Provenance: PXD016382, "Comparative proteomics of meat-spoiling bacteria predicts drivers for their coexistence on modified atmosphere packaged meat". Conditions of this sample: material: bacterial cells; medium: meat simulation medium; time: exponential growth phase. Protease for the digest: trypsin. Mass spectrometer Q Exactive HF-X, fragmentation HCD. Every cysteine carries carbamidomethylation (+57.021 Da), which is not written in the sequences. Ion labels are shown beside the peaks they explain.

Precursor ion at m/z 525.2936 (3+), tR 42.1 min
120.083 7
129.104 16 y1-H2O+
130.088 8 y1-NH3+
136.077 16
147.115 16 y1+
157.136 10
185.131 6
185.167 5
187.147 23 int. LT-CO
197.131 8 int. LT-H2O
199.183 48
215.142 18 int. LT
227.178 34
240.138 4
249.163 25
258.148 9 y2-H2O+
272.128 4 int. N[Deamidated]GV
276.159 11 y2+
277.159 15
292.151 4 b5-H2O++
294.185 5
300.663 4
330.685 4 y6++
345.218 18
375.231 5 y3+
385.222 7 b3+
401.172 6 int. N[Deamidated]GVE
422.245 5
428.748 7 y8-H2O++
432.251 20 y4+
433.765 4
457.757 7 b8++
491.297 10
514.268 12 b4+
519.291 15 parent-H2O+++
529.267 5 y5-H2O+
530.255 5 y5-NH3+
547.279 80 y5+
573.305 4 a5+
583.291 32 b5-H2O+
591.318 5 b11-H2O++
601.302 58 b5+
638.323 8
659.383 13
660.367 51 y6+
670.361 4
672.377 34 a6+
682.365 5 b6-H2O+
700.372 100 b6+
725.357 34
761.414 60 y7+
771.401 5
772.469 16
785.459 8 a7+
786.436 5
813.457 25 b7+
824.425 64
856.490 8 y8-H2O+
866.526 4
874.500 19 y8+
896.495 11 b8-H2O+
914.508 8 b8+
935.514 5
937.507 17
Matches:
1. RVEESVLTIN[Deamidated]GVEK [99%]
Mods: deamidation on N10
Chemical formula: C67H116N18O25
Calculated monoisotopic mass: 1572.8359 Da
Precursor error: +14.6 ppm
Cleavages seen: 11 of 13
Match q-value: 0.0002
Residues whose order the peaks leave open: R1-E3